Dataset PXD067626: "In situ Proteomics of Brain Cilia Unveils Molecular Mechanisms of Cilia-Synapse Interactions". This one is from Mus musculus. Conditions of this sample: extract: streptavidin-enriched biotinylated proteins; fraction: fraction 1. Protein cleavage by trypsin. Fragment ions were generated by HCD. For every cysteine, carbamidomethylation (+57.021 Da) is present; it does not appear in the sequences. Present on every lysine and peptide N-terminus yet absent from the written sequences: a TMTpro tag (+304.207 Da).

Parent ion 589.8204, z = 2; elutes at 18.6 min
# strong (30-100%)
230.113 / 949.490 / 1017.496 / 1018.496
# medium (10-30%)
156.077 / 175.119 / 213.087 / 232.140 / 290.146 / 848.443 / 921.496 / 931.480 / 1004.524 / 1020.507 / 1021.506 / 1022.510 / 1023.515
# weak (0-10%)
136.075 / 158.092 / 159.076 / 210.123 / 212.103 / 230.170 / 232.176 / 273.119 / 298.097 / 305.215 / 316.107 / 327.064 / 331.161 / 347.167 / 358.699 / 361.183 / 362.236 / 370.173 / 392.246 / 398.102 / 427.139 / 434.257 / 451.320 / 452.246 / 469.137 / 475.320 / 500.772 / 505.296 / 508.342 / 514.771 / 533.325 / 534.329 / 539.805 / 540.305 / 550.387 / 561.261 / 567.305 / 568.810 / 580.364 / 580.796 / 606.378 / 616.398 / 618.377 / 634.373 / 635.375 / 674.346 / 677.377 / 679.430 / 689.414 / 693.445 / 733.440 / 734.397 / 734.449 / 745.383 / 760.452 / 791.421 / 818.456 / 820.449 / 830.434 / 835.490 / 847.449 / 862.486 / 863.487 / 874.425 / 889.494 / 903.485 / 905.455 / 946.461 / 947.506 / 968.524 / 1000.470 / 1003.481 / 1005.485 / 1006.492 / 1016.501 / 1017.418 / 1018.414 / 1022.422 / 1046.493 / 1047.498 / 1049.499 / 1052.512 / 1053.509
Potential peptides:
1. EALAAEDR: 0.99
Mods: only the fixed ones | Precursor mass error: -0.1 ppm | Explained intensity: 16% | Protein: Thyroid hormone receptor interactor 11 (Trip11, B2RY51) | Taxon: Mus musculus | Precursor neutral mass: 1177.626 Da | Stretches of unproven order: none
What each peak is: {"158.092": "y1-NH3", "175.119": "y1", "273.119": "y2-NH3", "290.146": "y2", "305.215": "cleaved tag", "434.257": "b1", "505.296": "b2", "561.261": "y5", "618.377": "b3", "674.346": "y6", "689.414": "b4", "745.383": "y7", "760.452": "b5", "889.494": "b6", "1004.524": "b7"}